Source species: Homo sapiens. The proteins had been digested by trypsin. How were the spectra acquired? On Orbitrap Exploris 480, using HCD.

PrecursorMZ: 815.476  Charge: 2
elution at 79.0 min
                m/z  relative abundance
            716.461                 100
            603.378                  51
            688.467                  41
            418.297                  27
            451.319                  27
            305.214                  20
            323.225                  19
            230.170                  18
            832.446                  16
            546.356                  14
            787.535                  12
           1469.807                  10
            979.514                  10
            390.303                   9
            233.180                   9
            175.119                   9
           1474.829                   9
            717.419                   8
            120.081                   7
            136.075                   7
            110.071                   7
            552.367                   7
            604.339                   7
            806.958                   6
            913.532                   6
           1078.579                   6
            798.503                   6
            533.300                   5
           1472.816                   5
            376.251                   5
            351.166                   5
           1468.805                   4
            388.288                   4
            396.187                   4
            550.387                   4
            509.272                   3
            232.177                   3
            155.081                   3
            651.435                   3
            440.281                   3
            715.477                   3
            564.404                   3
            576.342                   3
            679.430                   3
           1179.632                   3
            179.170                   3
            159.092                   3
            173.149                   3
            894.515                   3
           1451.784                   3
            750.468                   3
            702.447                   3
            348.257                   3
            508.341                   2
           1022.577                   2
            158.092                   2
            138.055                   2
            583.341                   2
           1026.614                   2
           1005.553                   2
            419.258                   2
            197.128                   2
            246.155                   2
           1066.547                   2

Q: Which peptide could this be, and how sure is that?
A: {"(tmtpro)-NNALDFVTK(tmtpro)": "very high"}

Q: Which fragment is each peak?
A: 120.081 imm(F) | 305.214 tag ion | 419.258 b1 | 451.319 y1 | 533.300 b2 | 552.367 y2 | 576.342 a3 | 604.339 b3 | 651.435 y3 | 717.419 b4 | 798.503 y4 | 806.958 p-NH3++ | 832.446 b5 | 913.532 y5 | 979.514 b6 | 1026.614 y6 | 1078.579 b7 | 1179.632 b8

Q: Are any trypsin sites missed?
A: None were missed.

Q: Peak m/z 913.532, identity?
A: m/z 913.532 is due to y5, that is, the last 5 residues (DFVTK), charge 1+.